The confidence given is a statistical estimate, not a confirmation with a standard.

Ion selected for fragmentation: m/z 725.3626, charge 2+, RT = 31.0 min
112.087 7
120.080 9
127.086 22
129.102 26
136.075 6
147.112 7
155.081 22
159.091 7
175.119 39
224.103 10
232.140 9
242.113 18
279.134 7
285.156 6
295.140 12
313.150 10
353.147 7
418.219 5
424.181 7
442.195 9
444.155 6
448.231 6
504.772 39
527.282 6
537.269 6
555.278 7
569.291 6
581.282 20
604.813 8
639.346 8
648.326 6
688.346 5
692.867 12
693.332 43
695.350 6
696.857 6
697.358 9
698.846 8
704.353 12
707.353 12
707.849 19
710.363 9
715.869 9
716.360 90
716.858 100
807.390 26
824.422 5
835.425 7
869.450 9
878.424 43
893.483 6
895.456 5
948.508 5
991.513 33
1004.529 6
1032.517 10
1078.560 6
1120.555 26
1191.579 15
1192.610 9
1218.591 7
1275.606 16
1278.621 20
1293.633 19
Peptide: GPSAELASRYWGR [0.99]
Molecular formula: C64H96N20O19
Precursor mass error: -3.7 ppm
Share of listed intensity explained: 74%
Precursor neutral mass: 1448.711 Da
Order not shown by the fragments: S8-R9
Fragment annotation: 112.087 immonium R-NH3; 127.086 a2+; 136.075 immonium Y; 155.081 b2+; 159.091 immonium W; 175.119 y1+; 224.103 b3-H2O+; 232.140 y2+; 242.113 b3+; 285.156 a4+; 295.140 b4-H2O+; 313.150 b4+; 418.219 y3+; 424.181 b5-H2O+; 442.195 b5+; 448.231 y7++; 504.772 y8++; 527.282 a6+; 537.269 b6-H2O+; 555.278 b6+; 569.291 y9++; 581.282 y4+; 604.813 y10++; 648.326 y11++; 688.346 y12-NH3++; 696.857 y12++; 697.358 y12++ isotope; 716.360 precursor-H2O++; 716.858 precursor-NH3++; 807.390 y6-NH3+; 824.422 y6+; 869.450 b9+; 878.424 y7-NH3+; 895.456 y7+; 991.513 y8-NH3+; 1032.517 b10+; 1120.555 y9-NH3+; 1191.579 y10-NH3+; 1218.591 b11+; 1275.606 b12+; 1278.621 y11-NH3+

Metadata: Sample details: run type: standard. Peptides were fragmented with HCD. No biological sample was used; the peptides were synthesised.